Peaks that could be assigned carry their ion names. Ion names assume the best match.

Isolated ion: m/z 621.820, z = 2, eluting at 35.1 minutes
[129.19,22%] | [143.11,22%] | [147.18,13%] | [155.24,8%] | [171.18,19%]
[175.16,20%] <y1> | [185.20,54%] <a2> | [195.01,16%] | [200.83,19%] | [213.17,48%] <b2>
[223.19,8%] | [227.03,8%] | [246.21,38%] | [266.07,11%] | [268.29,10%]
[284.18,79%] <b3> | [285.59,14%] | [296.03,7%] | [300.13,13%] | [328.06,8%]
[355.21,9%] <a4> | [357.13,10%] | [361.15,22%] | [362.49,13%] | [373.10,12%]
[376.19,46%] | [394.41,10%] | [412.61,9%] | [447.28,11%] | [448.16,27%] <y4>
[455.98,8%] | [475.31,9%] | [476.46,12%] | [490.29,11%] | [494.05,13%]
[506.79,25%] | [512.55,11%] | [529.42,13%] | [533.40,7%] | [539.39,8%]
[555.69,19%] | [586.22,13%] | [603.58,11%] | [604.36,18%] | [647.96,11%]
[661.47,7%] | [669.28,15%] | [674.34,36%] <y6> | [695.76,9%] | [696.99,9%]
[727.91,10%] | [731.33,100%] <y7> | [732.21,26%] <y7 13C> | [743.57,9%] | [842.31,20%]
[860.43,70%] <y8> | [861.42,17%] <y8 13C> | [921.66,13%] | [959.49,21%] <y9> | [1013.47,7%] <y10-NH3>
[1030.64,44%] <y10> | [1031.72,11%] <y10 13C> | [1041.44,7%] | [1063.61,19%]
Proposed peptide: VIAVEGPEGTDR
Confidence: 99%
PTMs: none | Molecular formula: C52H87N15O20 | Calculated mass: 1241.6252 Da | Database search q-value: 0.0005 | Order not fixed by the main ion series: V1-I2, P7-E8, G9-D11

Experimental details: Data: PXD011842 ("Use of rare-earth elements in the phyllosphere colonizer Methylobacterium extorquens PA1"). The origin of the sample is Methylorubrum extorquens PA1. Sample conditions: strain: PA1; material: bacterial cells. For digestion, trypsin was used. Fragmentation was carried out by HCD, with Orbitrap Fusion as the instrument. The fragment scans are low resolution (about ±0.5 m/z).